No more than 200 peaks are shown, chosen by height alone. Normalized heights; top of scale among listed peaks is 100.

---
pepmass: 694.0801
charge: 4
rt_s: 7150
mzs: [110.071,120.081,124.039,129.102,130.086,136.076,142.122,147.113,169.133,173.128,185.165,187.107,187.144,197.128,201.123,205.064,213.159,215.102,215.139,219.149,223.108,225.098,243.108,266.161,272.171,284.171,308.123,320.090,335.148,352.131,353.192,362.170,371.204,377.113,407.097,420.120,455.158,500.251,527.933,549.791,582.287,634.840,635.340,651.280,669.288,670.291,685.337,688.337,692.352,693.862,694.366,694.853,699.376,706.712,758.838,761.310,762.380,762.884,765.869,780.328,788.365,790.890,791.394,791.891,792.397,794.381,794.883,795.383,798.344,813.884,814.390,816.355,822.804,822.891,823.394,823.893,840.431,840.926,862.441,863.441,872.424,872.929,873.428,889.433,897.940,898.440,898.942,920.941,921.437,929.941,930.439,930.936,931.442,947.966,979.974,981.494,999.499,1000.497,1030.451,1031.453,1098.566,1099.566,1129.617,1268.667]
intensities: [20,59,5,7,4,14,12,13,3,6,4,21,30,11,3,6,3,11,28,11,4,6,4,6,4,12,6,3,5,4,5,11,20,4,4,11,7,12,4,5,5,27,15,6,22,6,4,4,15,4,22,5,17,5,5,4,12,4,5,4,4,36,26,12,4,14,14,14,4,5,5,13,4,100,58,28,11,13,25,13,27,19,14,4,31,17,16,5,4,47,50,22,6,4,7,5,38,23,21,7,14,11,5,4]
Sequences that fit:
1. ITSYGM(ox)FVDVGGM(ox)DGLVHYSQISHK (confidence 99%)
PTMs: oxidation on M6 and oxidation on M13
Formula: C122H185N31O39S2
Precursor error: +0.9 ppm
Intensity explained: 89%
Bonds covered: 17 of 24
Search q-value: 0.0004
Measured neutral mass: 2772.291 Da
Annotation:
110.07 imm H
120.08 imm F
129.10 y1-H2O
130.09 y1-NH3
136.08 imm Y
147.11 y1
173.13 int IS-CO
185.17 int LV-CO
187.11 int VD-CO
187.14 a2
197.13 b2-H2O
201.12 int IS
205.06 int GM(ox)
213.16 int LV
215.10 int VD
215.14 b2
225.10 int SH
266.16 y2-H2O
284.17 y2
308.12 int SYG
320.09 int GM(ox)D
352.13 int GM(ox)F
353.19 y3-H2O
362.17 int FVD
371.20 y3
377.11 int GGM(ox)D
455.16 int SYGM(ox)
500.25 y8++
549.79 y9++
634.84 y11++
635.34 y11++ iso1
651.28 b6-H2O
669.29 b6
670.29 b6 iso1
692.35 y12++
699.38 y6
762.38 y14-CH4SO++
762.88 y14-CH4SO++ iso1
765.87 y13++
788.37 a7
790.89 y15-CH4SO++
791.39 y15-CH4SO++ iso1
791.89 y15-CH4SO++ iso2
792.40 y15-CH4SO++ iso3
794.38 y14++
794.88 y14++ iso1
795.38 y14++ iso2
798.34 b7-H2O
813.88 y15-H2O++
814.39 y15-H2O++ iso1
816.36 b7
822.89 y15++
823.39 y15++ iso1
823.89 y15++ iso2
840.43 y16-CH4SO++
840.93 y16-CH4SO++ iso1
862.44 y7
863.44 y7 iso1
872.42 y16++
872.93 y16++ iso1
873.43 y16++ iso2
897.94 y17-CH4SO++
898.44 y17-CH4SO++ iso1
898.94 y17-CH4SO++ iso2
920.94 y17-H2O++
921.44 y17-H2O++ iso1
929.94 y17++
930.44 y17++ iso1
930.94 y17++ iso2
931.44 y17++ iso3
981.49 y8-H2O
999.50 y8
1000.50 y8 iso1
1030.45 b9
1031.45 b9 iso1
1098.57 y9
1099.57 y9 iso1
1268.67 y11

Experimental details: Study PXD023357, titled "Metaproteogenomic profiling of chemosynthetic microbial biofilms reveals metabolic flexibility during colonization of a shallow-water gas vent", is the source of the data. Conditions of this sample: organism: microbial mat metagenome (Epsilon- and Gammaproteobacteria); material: filamentous microbial biofilm; setting: shallow-water marine gas vent, about 3 m depth; extract: total protein, Laemmli buffer and urea, in-gel trypsin digest; method: label-free nanoLC-MS/MS, C18, Q Exactive HF, data-dependent acquisition. Digestion of the proteins employed trypsin.